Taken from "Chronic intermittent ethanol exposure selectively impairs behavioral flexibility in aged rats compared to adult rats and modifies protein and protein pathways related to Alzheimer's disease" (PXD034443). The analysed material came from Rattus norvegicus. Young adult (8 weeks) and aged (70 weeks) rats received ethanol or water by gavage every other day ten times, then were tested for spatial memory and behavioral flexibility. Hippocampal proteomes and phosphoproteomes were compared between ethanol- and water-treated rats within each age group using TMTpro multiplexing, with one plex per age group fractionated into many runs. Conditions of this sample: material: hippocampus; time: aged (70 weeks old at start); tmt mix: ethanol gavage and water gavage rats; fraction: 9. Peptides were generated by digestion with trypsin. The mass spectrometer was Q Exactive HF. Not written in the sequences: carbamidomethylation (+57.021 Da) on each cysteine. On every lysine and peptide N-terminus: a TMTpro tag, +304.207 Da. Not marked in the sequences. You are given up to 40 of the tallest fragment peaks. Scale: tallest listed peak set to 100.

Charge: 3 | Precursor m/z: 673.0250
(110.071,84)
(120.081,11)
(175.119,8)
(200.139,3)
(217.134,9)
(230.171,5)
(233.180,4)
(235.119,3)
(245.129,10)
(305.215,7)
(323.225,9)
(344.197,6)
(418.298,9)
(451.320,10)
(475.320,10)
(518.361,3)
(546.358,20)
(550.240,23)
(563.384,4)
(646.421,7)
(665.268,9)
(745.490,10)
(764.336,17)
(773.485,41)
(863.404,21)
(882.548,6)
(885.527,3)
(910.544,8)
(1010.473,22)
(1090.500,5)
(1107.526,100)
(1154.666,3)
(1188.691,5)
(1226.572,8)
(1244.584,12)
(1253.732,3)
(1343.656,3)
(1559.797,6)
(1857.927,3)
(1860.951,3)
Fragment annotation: y(9) 1107.526, immonium H 110.071, b(5) 773.485, y(4) 550.240, y(8) 1010.473, y(7) 863.404, b(3) 546.358, y(6) 764.336, y(10) 1244.584, immonium F 120.081, b(2) 475.320, PF internal 245.129, a(5) 745.490, b(1) 418.298, PF-28 internal 217.134, y(5) 665.268, b(6) 910.544, y(10)-18 1226.572, y(1) 175.119, whole tag 305.215, a(6) 882.548, PFV internal 344.197, y(9)-17 1090.500, b(9) 1253.732, HP internal 235.119, b(8) 1154.666, y(11) 1343.656, a(3) 518.361
Putative peptide: LGAQVHPFVVDCSQR
Certainty: 99%
Mods: only the fixed ones
Formula: C82[13C]7H142N24[15N]2O25S
Mass error: -0.2 ppm
Share of listed intensity explained: 89%
Neutral mass: 2016.053 Da
Order not fixed by the main ion series: C12-Q14